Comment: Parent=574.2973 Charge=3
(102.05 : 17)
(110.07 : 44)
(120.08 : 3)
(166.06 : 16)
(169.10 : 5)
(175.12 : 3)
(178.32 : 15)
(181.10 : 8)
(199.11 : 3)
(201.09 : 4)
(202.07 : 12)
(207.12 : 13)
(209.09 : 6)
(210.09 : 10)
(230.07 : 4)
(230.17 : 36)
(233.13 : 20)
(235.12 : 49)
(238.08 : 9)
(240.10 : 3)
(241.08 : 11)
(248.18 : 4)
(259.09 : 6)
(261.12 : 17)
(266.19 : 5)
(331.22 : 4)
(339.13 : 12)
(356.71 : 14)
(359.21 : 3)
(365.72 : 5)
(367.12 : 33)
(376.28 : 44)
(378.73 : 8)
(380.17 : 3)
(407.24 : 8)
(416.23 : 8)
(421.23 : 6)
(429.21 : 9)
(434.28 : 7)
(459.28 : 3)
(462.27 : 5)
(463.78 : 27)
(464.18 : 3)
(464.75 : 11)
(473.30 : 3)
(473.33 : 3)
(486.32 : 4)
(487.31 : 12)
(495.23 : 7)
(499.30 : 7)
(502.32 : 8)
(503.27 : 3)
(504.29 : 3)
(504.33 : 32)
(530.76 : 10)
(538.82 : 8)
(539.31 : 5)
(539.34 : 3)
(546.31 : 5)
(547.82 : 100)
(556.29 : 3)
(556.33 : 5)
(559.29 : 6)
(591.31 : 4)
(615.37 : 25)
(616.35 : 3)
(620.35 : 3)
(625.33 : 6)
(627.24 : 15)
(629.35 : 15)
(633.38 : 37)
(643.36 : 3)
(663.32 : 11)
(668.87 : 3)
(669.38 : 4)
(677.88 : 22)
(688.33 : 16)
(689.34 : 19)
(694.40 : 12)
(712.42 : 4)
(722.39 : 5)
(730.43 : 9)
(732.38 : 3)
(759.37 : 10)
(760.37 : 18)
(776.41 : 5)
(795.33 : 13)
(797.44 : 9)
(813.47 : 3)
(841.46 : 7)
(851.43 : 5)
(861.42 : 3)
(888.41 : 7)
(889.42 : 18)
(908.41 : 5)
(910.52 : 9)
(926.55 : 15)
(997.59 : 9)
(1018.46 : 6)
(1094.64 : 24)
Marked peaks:
  376.28 y1
  407.24 y5^2+
  463.78 y6^2+
  499.30 y7^2+
  539.31 y8-17^2+
  547.82 y8^2+
  813.47 y5
  926.55 y6
  997.59 y7
  1094.64 y8
Likeliest peptide: (tmt)-MDC(triox)PALPPGWK(tmt)
Est. probability: 80%
Could also be: anything else - 20%
Precursor neutral mass: 1719.870 Da

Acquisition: Sample organism: Mus musculus. Experimental condition: strain: C57BL/6J; material: quadriceps muscle; extract: TiO2 phosphopeptide enrichment (acetyl-lysine flow-through); sex: female; mixed groups: young, aged, aged + Corylin, pooled reference. Proteins were cut into peptides with trypsin. Measured on Orbitrap Fusion Lumos.